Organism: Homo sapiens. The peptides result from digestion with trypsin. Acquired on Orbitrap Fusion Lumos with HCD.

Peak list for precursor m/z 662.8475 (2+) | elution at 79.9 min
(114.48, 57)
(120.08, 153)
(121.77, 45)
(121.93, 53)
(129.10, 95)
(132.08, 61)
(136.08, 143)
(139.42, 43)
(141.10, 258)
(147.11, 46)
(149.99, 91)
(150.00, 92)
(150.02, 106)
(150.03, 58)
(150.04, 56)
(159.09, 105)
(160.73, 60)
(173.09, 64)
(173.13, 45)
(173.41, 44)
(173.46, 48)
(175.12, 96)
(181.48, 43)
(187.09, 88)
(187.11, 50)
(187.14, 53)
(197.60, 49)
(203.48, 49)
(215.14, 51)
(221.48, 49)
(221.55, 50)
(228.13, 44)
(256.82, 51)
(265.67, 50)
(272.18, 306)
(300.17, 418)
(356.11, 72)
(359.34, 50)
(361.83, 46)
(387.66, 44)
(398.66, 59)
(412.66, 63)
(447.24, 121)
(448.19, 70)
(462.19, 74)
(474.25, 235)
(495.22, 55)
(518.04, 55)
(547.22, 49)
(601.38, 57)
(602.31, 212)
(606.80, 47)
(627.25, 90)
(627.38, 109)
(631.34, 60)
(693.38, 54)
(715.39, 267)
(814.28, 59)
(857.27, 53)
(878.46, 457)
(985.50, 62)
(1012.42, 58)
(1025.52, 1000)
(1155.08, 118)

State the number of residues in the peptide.
Residues: 10.

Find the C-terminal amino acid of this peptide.
Arginine, i.e. R.

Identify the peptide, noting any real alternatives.
LWFYIQPAMR
Conf.: confident, 99%
Not ruled out: none found

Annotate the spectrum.
175.12 y1 +R, 474.25 y4 +PAM, 602.31 y5 +Q, 715.39 y6 +I, 878.46 y7 +Y, 1025.52 y8 +F, 300.17 b2 +LW, 447.24 b3 +F, 272.18 a2, 120.08 Imm-F, 136.08 Imm-Y, 159.09 Imm-W

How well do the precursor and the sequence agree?
The deviation from the calculated m/z of 662.8472 is +0.5 ppm.